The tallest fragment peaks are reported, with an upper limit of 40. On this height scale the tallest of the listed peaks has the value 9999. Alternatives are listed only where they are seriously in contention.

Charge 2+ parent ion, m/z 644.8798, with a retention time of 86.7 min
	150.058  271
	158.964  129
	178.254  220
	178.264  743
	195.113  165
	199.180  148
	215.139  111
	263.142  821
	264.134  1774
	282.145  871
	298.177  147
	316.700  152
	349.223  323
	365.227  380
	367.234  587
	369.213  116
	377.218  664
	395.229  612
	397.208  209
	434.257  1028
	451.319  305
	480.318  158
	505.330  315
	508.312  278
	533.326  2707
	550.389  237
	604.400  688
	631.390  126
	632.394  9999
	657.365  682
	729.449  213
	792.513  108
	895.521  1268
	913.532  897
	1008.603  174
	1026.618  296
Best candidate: [TMTpro]-EVVPPSIIM (confidence 99%)
Modifications: a TMTpro tag on the N-terminus; Molecular formula: C53[13C]7H102N10[15N]2O16S; Theoretical neutral mass: 1287.7433 Da; Error: +1.4 ppm; Matched intensity: 83%; Protein match: NADH dehydrogenase [ubiquinone] 1 alpha subcomplex subunit 7 (Ndufa7, Q9Z1P6); Position in protein: 62-70; Precursor neutral mass: 1287.745 Da; Cleavage: one end was not made by the enzyme
Labelled peaks:
	150.058  271 = y1
	158.964  129 = none
	178.254  220 = none
	178.264  743 = none
	195.113  165 = PP internal
	199.180  148 = none
	215.139  111 = none
	263.142  821 = y2
	264.134  1774 = PPS-H2O internal
	282.145  871 = PPS internal
	298.177  147 = PSI internal
	316.700  152 = none
	349.223  323 = none
	365.227  380 = none
	367.234  587 = none
	369.213  116 = none
	377.218  664 = none
	395.229  612 = PPSI internal
	397.208  209 = none
	434.257  1028 = b1
	451.319  305 = none
	480.318  158 = none
	505.330  315 = a2
	508.312  278 = PPSII internal
	533.326  2707 = b2
	550.389  237 = none
	604.400  688 = a3
	631.390  126 = none
	632.394  9999 = b3
	657.365  682 = y6
	729.449  213 = b4
	792.513  108 = none
	895.521  1268 = b6-H2O
	913.532  897 = b6
	1008.603  174 = b7-H2O
	1026.618  296 = b7

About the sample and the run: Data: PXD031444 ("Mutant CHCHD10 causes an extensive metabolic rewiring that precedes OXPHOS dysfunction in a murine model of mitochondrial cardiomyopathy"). The sample was taken from Mus musculus. Sample conditions: material: heart. Proteins were proteolysed with trypsin. How were the spectra acquired? On Orbitrap Fusion Lumos, using HCD.